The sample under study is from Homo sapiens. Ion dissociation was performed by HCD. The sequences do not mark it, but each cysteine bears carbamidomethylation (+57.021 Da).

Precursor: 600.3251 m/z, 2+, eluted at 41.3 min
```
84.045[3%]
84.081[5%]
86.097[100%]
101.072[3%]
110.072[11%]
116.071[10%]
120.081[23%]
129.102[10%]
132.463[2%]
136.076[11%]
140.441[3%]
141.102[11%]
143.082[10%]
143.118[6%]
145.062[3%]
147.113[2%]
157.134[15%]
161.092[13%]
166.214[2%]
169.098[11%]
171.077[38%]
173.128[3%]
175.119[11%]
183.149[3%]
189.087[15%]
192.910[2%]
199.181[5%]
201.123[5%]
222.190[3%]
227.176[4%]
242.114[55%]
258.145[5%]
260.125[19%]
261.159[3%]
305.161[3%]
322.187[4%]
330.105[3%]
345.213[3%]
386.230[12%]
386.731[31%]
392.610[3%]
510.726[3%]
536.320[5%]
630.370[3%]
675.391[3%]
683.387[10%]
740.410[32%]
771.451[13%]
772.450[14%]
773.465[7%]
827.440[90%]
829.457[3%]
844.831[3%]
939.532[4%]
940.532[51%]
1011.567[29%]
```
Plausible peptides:
  STALSGFTIFR, 0.99
PTMs: none | Bond coverage: 8 of 10 | From protein: Glutamate-rich WD repeat-containing protein 1 (GRWD1, Q9BQ67) | Observed mass: 1198.636 Da | Order not fixed by the main ion series: S1-T2, T8-I9
Peak assignments: 86.097 is imm. L/I, 120.081 is imm. F, 145.062 is int(SG), 161.092 is a(2), 171.077 is b(2)-H2O, 173.128 is int(LS-CO), 175.119 is y(1), 189.087 is b(2), 201.123 is int(LS), 242.114 is b(3)-H2O, 258.145 is int(LSG), 260.125 is b(3), 261.159 is int(IF), 305.161 is y(2)-NH3, 322.187 is y(2), 536.320 is y(4), 683.387 is y(5), 740.410 is y(6), 827.440 is y(7), 940.532 is y(8), 1011.567 is y(9)